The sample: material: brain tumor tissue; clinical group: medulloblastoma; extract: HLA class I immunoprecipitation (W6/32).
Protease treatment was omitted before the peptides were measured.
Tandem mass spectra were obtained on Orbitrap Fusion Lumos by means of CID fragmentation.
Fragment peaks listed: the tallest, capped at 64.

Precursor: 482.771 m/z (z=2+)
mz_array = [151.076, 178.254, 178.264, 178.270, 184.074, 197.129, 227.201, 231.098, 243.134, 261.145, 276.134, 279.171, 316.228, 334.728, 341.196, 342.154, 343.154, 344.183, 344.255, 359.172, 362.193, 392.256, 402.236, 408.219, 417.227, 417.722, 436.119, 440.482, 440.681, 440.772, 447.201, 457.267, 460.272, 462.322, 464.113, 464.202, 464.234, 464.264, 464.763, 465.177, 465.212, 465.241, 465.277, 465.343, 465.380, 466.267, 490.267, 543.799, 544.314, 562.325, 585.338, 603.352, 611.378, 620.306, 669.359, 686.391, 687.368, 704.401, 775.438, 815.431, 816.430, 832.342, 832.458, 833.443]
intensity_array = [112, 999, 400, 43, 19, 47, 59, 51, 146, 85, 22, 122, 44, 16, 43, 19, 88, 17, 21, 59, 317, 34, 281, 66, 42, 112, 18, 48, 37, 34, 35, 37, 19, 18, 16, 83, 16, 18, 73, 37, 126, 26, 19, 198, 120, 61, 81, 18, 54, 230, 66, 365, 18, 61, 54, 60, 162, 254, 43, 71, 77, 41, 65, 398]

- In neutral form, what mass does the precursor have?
  First m/z − 1.00728, then × 2: 963.527 Da.

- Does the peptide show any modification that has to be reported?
  Nope.

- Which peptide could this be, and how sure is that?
  FQTILTEI
ID confidence: probable, 95%

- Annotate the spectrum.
  b7 at 833.44 | b5 at 603.35 | y3 at 362.19 | b6 at 704.40 | b6-NH3 at 687.37 | y2-H2O at 243.13 | y2 at 261.15 | b4 at 490.27 | b7-H2O at 815.43 | b5-H2O at 585.34 | b6-H2O at 686.39 | b3-H2O at 359.17 | y4-H2O at 457.27 | b2 at 276.13 | y3-H2O at 344.18
Another precursor seems to contribute: FLSTINVGL, 2+, precursor 482.28. Ions: y4 at 402.24 | b5 at 562.33 | b7 at 775.44 | b8 at 832.46